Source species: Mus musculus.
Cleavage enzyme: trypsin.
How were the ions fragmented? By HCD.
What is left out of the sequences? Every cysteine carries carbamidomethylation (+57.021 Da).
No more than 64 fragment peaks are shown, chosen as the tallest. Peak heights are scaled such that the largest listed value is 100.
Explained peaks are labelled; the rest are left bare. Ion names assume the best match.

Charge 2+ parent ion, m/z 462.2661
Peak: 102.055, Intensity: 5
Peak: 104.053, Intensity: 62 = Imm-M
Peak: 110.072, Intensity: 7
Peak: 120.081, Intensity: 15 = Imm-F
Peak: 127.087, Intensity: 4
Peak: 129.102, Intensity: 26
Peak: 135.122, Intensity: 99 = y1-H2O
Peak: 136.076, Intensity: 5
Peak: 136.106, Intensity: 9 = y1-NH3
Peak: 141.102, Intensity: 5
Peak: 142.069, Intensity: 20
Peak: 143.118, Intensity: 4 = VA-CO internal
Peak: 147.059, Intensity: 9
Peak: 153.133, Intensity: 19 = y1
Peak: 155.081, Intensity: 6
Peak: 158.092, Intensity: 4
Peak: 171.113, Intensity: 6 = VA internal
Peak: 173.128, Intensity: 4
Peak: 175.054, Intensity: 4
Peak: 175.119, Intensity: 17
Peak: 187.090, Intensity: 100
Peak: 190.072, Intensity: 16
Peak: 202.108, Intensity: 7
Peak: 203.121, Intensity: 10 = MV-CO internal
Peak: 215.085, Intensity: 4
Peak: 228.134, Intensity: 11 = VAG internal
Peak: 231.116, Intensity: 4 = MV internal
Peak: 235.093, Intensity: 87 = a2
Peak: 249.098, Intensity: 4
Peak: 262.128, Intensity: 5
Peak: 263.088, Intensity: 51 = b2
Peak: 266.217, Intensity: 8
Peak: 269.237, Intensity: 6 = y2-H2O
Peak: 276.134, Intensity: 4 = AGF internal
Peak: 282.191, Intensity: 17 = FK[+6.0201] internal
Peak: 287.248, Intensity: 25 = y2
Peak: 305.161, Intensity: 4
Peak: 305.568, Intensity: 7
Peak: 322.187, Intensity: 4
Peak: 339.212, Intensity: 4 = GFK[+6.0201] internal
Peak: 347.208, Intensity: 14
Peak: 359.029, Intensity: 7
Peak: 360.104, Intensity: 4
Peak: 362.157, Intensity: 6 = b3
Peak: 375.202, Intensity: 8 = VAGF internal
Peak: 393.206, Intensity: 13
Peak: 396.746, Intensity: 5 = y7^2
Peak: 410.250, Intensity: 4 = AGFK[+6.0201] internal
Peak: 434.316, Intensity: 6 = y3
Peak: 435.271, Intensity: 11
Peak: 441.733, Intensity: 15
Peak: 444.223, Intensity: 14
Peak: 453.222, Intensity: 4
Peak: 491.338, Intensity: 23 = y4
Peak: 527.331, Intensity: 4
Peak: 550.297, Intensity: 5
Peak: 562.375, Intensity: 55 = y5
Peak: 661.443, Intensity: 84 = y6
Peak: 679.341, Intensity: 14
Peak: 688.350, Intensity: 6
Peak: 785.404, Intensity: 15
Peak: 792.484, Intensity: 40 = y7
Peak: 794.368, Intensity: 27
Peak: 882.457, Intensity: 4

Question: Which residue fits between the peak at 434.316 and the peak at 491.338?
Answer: Spacing 57.022 -> glycine (G), residue mass 57.021.

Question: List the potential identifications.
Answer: {"MMVAGFK[+6.0201]K[+6.0201]": "99%"}

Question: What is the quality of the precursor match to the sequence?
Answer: The deviation from the calculated m/z of 462.2658 is +0.6 ppm.

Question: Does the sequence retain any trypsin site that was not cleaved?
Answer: No, none.